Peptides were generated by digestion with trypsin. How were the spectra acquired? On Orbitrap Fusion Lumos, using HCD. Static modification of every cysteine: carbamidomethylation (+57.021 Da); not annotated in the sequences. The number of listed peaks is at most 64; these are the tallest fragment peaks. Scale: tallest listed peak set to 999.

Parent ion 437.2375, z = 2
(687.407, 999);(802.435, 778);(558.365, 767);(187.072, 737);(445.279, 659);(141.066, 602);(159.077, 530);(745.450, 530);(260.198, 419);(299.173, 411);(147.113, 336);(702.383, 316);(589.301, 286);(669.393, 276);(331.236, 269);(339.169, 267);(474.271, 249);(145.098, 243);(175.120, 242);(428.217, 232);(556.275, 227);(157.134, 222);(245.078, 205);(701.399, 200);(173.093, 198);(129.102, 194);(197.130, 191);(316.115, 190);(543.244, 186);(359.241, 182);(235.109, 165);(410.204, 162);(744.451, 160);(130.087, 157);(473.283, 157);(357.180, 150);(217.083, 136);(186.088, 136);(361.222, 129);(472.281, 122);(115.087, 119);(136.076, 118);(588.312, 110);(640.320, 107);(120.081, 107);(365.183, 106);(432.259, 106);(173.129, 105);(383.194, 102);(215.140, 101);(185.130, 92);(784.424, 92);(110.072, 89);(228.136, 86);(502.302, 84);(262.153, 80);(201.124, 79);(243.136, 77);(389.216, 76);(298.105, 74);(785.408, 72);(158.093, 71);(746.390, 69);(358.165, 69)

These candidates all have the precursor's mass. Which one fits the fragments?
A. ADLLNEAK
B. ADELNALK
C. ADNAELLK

B, which is ADELNALK.

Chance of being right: 99%
Annotated peaks:
m/z 687.407: y6
m/z 802.435: y7
m/z 558.365: y5
m/z 187.072: b2
m/z 445.279: y4
m/z 159.077: a2
m/z 260.198: y2
m/z 299.173: internal LNA
m/z 147.113: y1
m/z 669.393: y6-H2O
m/z 331.236: y3
m/z 339.169: internal ELN-H2O
m/z 428.217: internal ELNA
m/z 157.134: internal AL-CO
m/z 245.078: internal DE
m/z 129.102: y1-H2O
m/z 316.115: b3
m/z 543.244: b5
m/z 130.087: y1-NH3
m/z 357.180: internal ELN
m/z 217.083: internal DE-CO
m/z 186.088: internal NA
m/z 215.140: internal EL-CO
m/z 185.130: internal AL
m/z 784.424: y7-H2O
m/z 228.136: internal LN
m/z 243.136: internal EL
m/z 298.105: b3-H2O
m/z 785.408: y7-NH3
m/z 158.093: internal NA-CO
m/z 358.165: internal DEL